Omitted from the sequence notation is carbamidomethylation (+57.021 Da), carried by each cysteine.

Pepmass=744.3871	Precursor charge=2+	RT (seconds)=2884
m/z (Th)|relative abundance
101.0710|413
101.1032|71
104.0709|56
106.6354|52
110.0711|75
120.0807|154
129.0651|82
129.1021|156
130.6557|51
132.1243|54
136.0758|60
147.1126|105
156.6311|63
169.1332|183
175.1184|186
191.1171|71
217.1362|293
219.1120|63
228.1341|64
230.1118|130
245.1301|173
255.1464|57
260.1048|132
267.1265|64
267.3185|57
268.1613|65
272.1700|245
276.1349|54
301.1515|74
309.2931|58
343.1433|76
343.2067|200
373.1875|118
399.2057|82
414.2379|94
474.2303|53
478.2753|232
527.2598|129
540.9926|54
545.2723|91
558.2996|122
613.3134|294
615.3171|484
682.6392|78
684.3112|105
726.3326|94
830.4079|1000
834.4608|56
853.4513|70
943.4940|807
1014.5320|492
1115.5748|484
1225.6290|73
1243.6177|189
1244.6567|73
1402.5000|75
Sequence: LMQTALSQGGSAAPR
Certainty: confident
Modifications: none | Precursor error: +2.3 ppm | Share of listed intensity explained: 70% | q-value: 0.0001
What each peak is:
  175.1184 y1
  272.1700 y2
  343.2067 y3
  414.2379 y4
  558.2996 y6
  615.3171 y7
  830.4079 y9
  943.4940 y10
  1014.5320 y11
  1115.5748 y12
  1243.6177 y13
  245.1301 b2
  373.1875 b3
  474.2303 b4
  545.2723 b5
  255.1464 y2-NH3
  1225.6290 y13-H2O
  613.3134 y13-H2O^2
  527.2598 b5-H2O
  217.1362 a2
  230.1118 QT internal
  260.1048 MQ internal
  301.1515 QTA internal
  101.0710 Q immonium

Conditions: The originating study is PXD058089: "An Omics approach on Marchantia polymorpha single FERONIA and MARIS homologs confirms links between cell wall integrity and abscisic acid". Sample species: Marchantia polymorpha. The sample: run type: fraction series; material: thallus with rhizoids; pooled conditions: Tak-1, Tak-2, Mpfer-1, Mpmri-1; extract: strong cation exchange fractionation; fraction: SCX fraction 6. Cleaved with trypsin. Spectra were recorded on Q Exactive Plus using HCD fragmentation.